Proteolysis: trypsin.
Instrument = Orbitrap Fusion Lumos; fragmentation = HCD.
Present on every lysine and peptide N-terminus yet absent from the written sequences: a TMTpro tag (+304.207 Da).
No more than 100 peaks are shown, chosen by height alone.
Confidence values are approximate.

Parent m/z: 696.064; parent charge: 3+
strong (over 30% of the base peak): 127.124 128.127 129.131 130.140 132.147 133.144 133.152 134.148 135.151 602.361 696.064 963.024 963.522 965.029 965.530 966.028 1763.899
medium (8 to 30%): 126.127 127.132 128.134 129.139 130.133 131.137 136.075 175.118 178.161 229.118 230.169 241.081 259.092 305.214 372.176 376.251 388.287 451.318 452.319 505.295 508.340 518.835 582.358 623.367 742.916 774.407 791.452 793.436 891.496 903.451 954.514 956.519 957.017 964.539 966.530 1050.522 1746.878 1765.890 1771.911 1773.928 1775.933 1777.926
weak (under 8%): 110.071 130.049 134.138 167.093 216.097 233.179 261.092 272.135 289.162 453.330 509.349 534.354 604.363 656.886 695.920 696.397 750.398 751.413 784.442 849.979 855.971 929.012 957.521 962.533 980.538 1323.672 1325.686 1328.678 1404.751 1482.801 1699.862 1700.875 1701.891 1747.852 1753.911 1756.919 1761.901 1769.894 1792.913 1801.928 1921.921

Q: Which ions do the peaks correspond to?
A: 175.118 y1 +R; 289.162 y2 +N; 602.361 y5 +TLV; 774.407 y7 +GD; 903.451 y8 +E; 1050.522 y9 +F; 1482.801 y10 +K; 791.452 y11^2 +V; 855.971 y12^2 +E; 376.251 b1 +A; 505.295 b2 +E; 604.363 b3 +V; 518.835 b4^2 +K; 656.886 b6^2 +FE; 742.916 b8^2 +GD; 793.436 b9^2 +T; 849.979 b10^2 +L; 956.519 b12^2 +VN; 272.135 y2-NH3; 784.442 b9-H2O^2; 696.064 prec^3; 305.214 tag ion; 126.127 tag reporter; 127.124 tag reporter; 127.132 tag reporter; 128.127 tag reporter; 128.134 tag reporter; 129.131 tag reporter; 129.139 tag reporter; 130.133 tag reporter; 130.140 tag reporter; 131.137 tag reporter; 132.147 tag reporter; 133.144 tag reporter; 133.152 tag reporter; 134.148 tag reporter; 135.151 tag reporter; 696.397 prec^3 isotope; 957.017 b12^2 isotope; 957.521 b12^2 2nd isotope

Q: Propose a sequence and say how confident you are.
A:
  AEVKFEGDTLVNR	confident

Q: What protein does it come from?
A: Green fluorescent protein (GFP, P42212, Aequorea victoria), residues 110 to 122.

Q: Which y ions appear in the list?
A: y1, y2, y5, y7, y8, y9, y10, y11 and y12.